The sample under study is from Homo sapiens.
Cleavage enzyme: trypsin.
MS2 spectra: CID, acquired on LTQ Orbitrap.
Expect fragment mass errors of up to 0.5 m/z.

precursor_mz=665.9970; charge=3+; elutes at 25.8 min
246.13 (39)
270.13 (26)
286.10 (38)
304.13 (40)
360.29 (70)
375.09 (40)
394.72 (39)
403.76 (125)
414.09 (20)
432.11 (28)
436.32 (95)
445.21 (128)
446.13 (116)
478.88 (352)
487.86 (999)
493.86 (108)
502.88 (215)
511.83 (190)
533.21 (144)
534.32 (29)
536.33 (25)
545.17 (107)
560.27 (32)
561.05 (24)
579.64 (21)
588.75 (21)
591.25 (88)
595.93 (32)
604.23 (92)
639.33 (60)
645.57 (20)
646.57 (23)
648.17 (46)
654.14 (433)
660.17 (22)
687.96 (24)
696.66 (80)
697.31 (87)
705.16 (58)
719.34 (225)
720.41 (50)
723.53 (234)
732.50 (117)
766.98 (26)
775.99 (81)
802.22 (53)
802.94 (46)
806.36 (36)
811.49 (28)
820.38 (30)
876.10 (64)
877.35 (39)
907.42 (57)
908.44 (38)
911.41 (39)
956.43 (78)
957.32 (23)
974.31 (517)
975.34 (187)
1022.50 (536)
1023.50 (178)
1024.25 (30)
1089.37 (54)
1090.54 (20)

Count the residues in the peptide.
The peptide is 17 residues long.

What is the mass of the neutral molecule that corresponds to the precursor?
1994.969 Da. Working: subtract the proton mass 1.00728 from the m/z, then multiply by 3.

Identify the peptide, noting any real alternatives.
[TMT6plex]-TFLQSTDPGDTASAEAR
Certainty: 99%

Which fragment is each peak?
246.13: y2+
375.09: y3+
403.76: b5++
446.13: y4+
478.88: y10-H2O++
487.86: y10++
511.83: b7++
533.21: y5+
534.32: y5+ isotope
545.17: y11++
560.27: b8++
588.75: b9++
591.25: b3+
595.93: y12++
604.23: y6+
639.33: y13++
697.31: b11++
719.34: b4+
720.41: b4+ isotope
723.53: b12-H2O++
732.50: b12++
775.99: b13++
806.36: b5+
811.49: b14++
820.38: y8+
907.42: b6+
908.44: b6+ isotope
911.41: b16++
974.31: y10+
975.34: y10+ isotope
1022.50: b7+
1023.50: b7+ isotope
1089.37: y11+
1090.54: y11+ isotope

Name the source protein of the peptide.
Zinc finger protein Aiolos (IKZF3, Q9UKT9), residues 226 to 242.

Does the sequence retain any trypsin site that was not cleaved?
Missed cleavages: none.

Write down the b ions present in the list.
b3, b4, b5, b6, b7, b8, b9, b11, b12, b13, b14 and b16.